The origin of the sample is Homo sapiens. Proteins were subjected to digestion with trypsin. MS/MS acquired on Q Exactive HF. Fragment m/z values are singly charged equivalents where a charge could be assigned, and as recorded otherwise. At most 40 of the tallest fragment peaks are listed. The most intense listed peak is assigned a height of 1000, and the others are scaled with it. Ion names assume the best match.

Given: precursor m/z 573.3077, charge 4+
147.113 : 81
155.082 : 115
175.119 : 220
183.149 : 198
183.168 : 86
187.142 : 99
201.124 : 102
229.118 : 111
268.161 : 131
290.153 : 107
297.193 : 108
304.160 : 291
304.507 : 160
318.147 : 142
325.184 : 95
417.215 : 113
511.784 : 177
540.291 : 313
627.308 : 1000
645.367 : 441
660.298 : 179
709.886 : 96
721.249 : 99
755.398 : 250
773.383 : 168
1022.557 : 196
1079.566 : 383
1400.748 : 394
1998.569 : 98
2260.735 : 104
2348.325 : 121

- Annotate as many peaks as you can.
  627.308 (y5), 645.367 (y12++), 1400.748 (y13-H2O), 1079.566 (y10), 540.291 (y10++), 304.160 (y2), 755.398 (y6), 175.119 (y1), 1022.557 (y9), 660.298 (b6), 511.784 (y9++), 773.383 (b7), 318.147 (b3), 155.082 (int. GP), 417.215 (b4), 229.118 (int. VE), 290.153 (a3), 201.124 (int. VE-CO), 709.886 (y13++), 325.184 (int. LGPG)

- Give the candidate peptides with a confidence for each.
  M[+15.9949]GLVDQLVEPLGPGLKPPEER (confidence 99%)

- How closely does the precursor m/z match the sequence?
  The theoretical m/z is 573.3082, which gives an error of -0.9 ppm.